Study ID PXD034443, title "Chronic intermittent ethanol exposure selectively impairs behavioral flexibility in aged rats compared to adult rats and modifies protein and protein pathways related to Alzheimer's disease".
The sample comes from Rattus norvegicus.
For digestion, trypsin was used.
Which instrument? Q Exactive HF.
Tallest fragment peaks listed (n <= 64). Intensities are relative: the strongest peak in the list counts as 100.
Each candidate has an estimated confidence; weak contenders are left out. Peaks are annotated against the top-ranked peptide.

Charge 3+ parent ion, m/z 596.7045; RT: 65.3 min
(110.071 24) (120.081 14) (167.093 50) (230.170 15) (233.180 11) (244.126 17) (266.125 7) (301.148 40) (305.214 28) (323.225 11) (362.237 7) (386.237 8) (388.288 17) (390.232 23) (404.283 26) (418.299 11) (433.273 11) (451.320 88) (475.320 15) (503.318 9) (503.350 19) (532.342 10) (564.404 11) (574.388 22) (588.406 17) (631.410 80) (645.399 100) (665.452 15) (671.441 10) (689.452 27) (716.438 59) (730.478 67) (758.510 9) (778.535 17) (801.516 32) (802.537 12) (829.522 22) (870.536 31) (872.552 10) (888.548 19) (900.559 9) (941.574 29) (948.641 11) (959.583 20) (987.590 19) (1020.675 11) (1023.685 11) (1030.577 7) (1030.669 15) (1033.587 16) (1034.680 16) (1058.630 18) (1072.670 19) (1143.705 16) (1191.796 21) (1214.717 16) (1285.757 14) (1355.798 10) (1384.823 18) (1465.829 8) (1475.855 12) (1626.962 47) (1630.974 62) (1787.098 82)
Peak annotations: 451.320 is y1 | 645.399 is y2 | 716.438 is y3 | 829.522 is y4 | 900.559 is y5 | 987.590 is y6 | 1058.630 is y7 | 1214.717 is y9 | 1285.757 is y10 | 1384.823 is y11 | 404.283 is b1 | 503.350 is b2 | 574.388 is b3 | 631.410 is b4 | 730.478 is b5 | 801.516 is b6 | 888.548 is b7 | 959.583 is b8 | 1072.670 is b9 | 1143.705 is b10 | 870.536 is b7-H2O | 941.574 is b8-H2O | 266.125 is int(AH[Carbamidomethyl]) | 110.071 is H immonium | 305.214 is intact tag
Plausible peptides: {"[TMTpro]-VVAGVASALAH[Carbamidomethyl]K[TMTpro]": "highly likely"}
Molecular formula: C68[13C]14H140N18[15N]4O21
Mass error: +0.1 ppm
Intensity explained: 52%
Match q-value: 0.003
Residues the ladder does not order: none